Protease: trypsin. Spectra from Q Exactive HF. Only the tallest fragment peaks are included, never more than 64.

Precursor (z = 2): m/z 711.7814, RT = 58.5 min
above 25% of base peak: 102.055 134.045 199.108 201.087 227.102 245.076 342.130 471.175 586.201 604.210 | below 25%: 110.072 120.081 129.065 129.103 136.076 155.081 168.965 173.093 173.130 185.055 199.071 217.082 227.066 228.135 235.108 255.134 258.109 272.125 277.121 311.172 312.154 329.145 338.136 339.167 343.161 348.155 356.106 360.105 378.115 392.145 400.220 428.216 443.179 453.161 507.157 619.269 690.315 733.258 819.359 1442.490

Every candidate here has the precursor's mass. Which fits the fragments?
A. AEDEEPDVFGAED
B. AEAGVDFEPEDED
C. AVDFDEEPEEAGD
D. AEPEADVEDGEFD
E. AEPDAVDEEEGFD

Option B. Looking at matched b and y ions, we get 2 for A, 11 for B, 1 for C, 2 for D and 3 for E.

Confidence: 99%
Peaks accounted for:
imm(E) 102.06
imm(F) 120.08
int AG 129.07
y1 134.05
a2 173.09
int EP-CO 199.11
b2 201.09
int EP 227.10
int AGV 228.14
y2-H2O 245.08
int EAG 258.11
b3 272.13
int FE 277.12
b4 329.15
int PED 342.13
int AGVD 343.16
y3-H2O 360.11
y3 378.12
int DFE 392.15
a5 400.22
b5 428.22
int EPED 471.18
y4 507.16
y5-H2O 586.20
y5 604.21
b7 690.32
y6 733.26
b8 819.36